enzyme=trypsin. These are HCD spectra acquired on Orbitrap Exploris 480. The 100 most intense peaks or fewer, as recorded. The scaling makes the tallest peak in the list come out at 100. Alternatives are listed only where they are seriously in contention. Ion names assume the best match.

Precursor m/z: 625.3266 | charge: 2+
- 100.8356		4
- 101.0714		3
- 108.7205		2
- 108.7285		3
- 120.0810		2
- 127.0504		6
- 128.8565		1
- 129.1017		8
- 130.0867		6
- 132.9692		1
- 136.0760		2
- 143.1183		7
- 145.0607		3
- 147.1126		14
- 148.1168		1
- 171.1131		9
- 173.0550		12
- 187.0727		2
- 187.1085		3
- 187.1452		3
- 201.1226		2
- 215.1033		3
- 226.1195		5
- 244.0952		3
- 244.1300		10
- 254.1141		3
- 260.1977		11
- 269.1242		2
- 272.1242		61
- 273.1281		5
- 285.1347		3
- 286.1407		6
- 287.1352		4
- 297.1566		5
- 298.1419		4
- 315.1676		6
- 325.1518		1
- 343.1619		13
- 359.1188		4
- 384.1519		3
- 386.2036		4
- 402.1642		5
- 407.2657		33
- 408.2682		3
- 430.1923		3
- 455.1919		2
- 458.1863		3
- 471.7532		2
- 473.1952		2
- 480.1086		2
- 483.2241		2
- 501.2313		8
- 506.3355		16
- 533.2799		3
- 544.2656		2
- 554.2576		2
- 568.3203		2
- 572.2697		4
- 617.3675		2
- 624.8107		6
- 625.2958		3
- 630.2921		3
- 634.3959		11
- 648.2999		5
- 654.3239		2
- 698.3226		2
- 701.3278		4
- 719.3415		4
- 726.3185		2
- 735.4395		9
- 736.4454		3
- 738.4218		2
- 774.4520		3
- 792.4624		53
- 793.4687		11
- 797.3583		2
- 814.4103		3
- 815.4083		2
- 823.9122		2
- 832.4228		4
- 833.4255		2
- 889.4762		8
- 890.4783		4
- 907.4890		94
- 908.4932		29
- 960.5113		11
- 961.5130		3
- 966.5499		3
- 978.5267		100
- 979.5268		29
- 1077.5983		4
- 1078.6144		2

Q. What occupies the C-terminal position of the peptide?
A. Lysine [K].

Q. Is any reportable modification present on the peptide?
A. None to report.

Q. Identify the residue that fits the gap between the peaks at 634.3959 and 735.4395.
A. The gap comes to 101.0436. The residue that fits is threonine (T), residue mass 101.0477.

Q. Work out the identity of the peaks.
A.
  147.1126 y1
  260.1977 y2
  407.2657 y3
  506.3355 y4
  634.3959 y5
  735.4395 y6
  792.4624 y7
  907.4890 y8
  978.5267 y9
  1077.5983 y10
  173.0550 b2
  272.1242 b3
  343.1619 b4
  458.1863 b5
  129.1017 y1-H2O
  130.0867 y1-NH3
  617.3675 y5-NH3
  774.4520 y7-H2O
  889.4762 y8-H2O
  960.5113 y9-H2O
  254.1141 b3-H2O
  325.1518 b4-H2O
  145.0607 a2
  244.1300 a3
  315.1676 a4
  430.1923 a5
  143.1183 int. VA-CO
  171.1131 int. VA
  187.0727 int. AD
  187.1085 int. DV-CO
  215.1033 int. DV
  244.0952 int. ADG
  269.1242 int. GTQ-H2O
  286.1407 int. DVA
  287.1352 int. GTQ
  386.2036 int. GTQV
  402.1642 int. DGTQ
  101.0714 immonium Q
  120.0810 immonium F
  148.1168 y1 13C
  273.1281 b3 13C
  408.2682 y3 13C
  736.4454 y6 13C
  793.4687 y7 13C
  890.4783 y8-H2O 13C
  908.4932 y8 13C
  961.5130 y9-H2O 13C
  979.5268 y9 13C

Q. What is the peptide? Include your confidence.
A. GDVADGTQVFLK
Certainty: confident
Alternatives: none in contention

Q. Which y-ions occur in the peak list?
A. y1, y2, y3, y4, y5, y6, y7, y8, y9 and y10.

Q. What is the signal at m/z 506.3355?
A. The ion y4 accounts for m/z 506.3355: the last 4 residues (VFLK), charge 1+.